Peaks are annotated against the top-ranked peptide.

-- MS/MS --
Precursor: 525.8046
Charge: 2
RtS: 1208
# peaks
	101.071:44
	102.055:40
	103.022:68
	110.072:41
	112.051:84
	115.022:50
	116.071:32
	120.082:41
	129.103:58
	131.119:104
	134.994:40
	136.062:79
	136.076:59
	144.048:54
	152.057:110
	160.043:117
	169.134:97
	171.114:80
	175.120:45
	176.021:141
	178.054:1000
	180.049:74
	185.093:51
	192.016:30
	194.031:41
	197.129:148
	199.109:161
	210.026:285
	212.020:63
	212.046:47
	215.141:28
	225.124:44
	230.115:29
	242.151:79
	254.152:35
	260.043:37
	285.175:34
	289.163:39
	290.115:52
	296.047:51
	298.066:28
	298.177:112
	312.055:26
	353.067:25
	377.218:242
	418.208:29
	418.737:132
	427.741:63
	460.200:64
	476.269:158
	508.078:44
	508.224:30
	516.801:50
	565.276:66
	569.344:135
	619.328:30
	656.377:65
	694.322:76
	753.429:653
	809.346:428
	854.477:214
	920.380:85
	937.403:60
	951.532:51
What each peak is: [(175.120, "y(1) +R"), (569.344, "y(5)"), (285.175, "y(5)(2+)"), (656.377, "y(6) +S"), (753.429, "y(7) +P"), (377.218, "y(7)(2+)"), (854.477, "y(8) +T"), (427.741, "y(8)(2+)"), (951.532, "y(9) +P"), (476.269, "y(9)(2+)"), (197.129, "b(2) +VP"), (298.177, "b(3) +T"), (418.737, "y(8)-H2O(2+)"), (169.134, "a(2)"), (516.801, "parent-H2O(2+)")]
Peptide call: VPTPSPTPVR (confident)
Modified residues: none | Mass error: +7.3 ppm | Matched intensity: 33% | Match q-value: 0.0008 | Protein: BAR/IMD domain-containing adapter protein 2-like 1 (BAIAP2L1, Q9UHR4) | Protein positions: 410-419 | Neutral mass: 1049.595 Da | Specificity: one end was not made by the enzyme

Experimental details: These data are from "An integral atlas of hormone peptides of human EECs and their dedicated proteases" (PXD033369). Biological source: Homo sapiens. Sample details: genotype: PCSK1 knockout. Digestion enzyme: trypsin. These spectra were measured on Orbitrap Exploris 480.